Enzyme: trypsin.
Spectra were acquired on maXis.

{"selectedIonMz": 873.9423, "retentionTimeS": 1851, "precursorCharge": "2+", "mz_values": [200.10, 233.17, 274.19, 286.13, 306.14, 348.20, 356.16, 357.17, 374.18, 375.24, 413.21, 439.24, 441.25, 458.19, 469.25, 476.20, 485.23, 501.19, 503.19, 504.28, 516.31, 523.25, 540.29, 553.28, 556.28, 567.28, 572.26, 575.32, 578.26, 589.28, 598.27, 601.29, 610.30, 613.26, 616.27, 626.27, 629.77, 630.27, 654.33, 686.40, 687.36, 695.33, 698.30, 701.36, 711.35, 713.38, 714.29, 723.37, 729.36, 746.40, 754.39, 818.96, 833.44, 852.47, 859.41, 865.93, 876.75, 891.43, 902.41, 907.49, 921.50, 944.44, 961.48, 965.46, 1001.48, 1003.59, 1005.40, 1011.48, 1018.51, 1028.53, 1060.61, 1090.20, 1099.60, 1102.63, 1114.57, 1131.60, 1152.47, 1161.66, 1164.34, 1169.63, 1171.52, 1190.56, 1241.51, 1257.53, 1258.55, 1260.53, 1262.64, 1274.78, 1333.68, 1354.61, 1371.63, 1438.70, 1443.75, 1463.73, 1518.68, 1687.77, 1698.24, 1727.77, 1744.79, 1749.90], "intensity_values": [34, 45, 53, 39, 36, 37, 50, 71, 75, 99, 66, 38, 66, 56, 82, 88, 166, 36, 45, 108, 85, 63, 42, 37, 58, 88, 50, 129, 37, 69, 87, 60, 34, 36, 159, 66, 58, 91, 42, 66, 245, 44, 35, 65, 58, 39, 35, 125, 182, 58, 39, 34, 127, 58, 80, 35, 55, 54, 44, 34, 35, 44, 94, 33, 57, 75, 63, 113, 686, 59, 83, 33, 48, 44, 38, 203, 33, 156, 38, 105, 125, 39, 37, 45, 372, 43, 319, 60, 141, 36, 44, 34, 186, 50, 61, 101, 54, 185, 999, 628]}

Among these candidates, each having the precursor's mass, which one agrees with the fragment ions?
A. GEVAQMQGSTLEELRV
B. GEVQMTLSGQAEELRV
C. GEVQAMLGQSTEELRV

C fits best. The counts of b and y ions that match are 6 for A, 3 for B and 13 for C.

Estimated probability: 0.99
Fragment ions: 274.19 -> y2+, 516.31 -> y4+, 746.40 -> y6+, 833.44 -> y7+, 961.48 -> y8+, 1018.51 -> y9+, 1131.60 -> y10+, 1262.64 -> y11+, 1333.68 -> y12+, 485.23 -> b5+, 616.27 -> b6+, 729.36 -> b7+, 1001.48 -> b10+, 1114.57 -> y10-NH3+, 1443.75 -> y13-H2O+, 598.27 -> b6-H2O+, 711.35 -> b7-H2O+, 701.36 -> a7+